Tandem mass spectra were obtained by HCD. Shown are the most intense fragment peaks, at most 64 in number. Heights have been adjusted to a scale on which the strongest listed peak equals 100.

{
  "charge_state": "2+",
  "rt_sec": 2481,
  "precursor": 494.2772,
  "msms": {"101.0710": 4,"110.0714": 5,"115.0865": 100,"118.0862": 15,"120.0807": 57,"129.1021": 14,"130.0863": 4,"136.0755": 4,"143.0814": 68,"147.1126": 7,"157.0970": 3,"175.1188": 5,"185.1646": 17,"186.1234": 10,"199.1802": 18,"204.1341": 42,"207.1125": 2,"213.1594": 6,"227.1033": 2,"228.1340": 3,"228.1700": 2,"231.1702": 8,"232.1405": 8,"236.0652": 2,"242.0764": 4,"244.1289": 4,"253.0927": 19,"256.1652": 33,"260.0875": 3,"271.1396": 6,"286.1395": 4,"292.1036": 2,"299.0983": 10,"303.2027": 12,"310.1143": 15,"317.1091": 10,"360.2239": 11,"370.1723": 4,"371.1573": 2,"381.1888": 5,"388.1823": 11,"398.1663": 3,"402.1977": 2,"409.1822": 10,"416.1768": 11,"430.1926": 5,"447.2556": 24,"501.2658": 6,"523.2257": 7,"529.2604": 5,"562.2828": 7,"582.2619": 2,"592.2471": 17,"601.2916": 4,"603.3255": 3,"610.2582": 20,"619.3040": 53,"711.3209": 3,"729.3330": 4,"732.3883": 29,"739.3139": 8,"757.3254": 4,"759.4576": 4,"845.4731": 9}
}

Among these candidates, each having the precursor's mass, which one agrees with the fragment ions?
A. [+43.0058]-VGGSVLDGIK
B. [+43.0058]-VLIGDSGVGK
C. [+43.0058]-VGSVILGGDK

B, which is [+43.0058]-VLIGDSGVGK. Ion matches (b and y): 3 for A, 11 for B and 3 for C.

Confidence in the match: firm, 99%
Fragment matches:
  147.11 y1
  204.13 y2
  303.20 y3
  360.22 y4
  447.26 y5
  562.28 y6
  619.30 y7
  732.39 y8
  845.47 y9
  143.08 b1
  256.17 b2
  129.10 y1-18
  130.09 y1-17
  186.12 y2-18
  601.29 y7-18
  115.09 a1
  228.17 a2
  157.10 internal-GV
  242.08 internal-GDS-18
  244.13 internal-SGV
  260.09 internal-GDS
  286.14 internal-IGD
  317.11 internal-GDSG